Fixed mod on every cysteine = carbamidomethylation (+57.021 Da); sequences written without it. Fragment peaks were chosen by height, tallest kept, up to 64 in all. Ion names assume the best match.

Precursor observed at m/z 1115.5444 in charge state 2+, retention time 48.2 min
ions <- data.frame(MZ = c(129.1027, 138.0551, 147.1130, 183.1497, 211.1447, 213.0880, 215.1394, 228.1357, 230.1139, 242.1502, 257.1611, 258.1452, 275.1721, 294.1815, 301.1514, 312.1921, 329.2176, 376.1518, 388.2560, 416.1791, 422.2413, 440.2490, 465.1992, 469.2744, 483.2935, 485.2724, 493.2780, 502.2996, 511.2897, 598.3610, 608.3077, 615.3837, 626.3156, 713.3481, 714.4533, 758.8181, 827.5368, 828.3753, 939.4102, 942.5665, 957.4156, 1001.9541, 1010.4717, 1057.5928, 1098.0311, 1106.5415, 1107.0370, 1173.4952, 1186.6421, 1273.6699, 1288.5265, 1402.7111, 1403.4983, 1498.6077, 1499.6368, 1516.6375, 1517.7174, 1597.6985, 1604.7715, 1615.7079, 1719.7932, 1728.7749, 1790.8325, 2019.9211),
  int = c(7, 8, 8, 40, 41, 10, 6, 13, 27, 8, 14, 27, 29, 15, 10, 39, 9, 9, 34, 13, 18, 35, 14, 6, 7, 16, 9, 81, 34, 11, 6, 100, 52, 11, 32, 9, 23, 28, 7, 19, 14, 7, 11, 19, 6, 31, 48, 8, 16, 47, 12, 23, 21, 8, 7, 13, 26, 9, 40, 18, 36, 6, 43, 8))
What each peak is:
ion	m/z
y1	147.11
y2	275.17
y3	388.26
y4	502.30
y5	615.38
y6	714.45
y7	827.54
y8	942.57
y9	1057.59
y10	1186.64
y11	1273.67
y12	1402.71
y14	1604.77
y15	1719.79
y16	1790.83
y18	2019.92
y18^2	1010.47
b2	211.14
b3	312.19
b4	440.25
b5	511.29
b6	626.32
b7	713.35
b8	828.38
b9	957.42
b11	1173.50
b12	1288.53
b14	1516.64
b15	1615.71
b16	1728.77
y1-H2O	129.10
y2-H2O	257.16
y2-NH3	258.15
y4-NH3	485.27
y5-NH3	598.36
y18-NH3^2	1001.95
b3-H2O	294.18
b4-H2O	422.24
b5-H2O	493.28
b6-H2O	608.31
b9-H2O	939.41
b14-H2O	1498.61
b15-H2O	1597.70
a2	183.15
a5	483.29
parent-H2O^2	1106.54
parent-NH3^2	1107.04
internal LT	215.14
internal LN	228.14
internal TQ	230.11
internal LQ	242.15
internal TQA	301.15
internal TQAD	416.18
internal LNLQ	469.27
Ranked matches: {"PLTQADSDESEDDLVLNLQK": 0.99}
PTMs: none | Calculated mass: 2229.0649 Da | Intensity explained: 91% | Bond coverage: 18 of 19 | From protein: Protein FAM234B (FAM234B, A2RU67) | Position in protein: 24-43

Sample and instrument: Sample from Homo sapiens. Fragmentation technique: HCD.